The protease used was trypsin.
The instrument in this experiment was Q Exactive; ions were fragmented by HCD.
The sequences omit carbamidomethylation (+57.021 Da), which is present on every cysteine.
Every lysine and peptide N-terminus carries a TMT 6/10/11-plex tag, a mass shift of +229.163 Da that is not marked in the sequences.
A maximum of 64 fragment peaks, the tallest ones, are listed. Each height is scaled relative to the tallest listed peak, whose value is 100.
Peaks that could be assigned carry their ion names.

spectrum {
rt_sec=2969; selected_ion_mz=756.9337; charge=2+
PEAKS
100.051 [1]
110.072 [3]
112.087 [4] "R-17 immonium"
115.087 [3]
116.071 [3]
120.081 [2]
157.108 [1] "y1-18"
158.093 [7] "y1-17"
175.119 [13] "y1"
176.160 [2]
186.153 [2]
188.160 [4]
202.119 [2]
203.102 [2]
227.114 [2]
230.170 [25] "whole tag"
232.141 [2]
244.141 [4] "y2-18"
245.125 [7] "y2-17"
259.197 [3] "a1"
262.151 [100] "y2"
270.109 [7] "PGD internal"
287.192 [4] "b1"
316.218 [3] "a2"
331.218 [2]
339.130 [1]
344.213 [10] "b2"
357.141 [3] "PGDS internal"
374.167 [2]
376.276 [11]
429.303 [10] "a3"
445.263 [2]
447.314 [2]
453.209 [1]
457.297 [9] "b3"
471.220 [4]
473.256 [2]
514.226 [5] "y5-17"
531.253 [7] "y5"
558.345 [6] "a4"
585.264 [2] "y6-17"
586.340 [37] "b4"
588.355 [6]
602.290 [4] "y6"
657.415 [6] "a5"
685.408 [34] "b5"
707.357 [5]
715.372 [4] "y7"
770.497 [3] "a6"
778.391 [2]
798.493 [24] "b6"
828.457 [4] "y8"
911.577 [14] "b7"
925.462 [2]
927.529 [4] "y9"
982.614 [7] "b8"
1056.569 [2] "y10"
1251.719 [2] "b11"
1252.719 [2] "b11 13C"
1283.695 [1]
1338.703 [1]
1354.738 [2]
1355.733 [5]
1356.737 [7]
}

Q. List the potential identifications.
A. {"GGLEVILAPGDSR": "99%"}
Probably mixed in: TNFDAFPDK, charge 2, m/z 756.91; its peaks: y1 at 376.28 | b2 at 445.26 | y3 at 588.36 | b4 at 707.36 | b5 at 778.39 | b6 at 925.46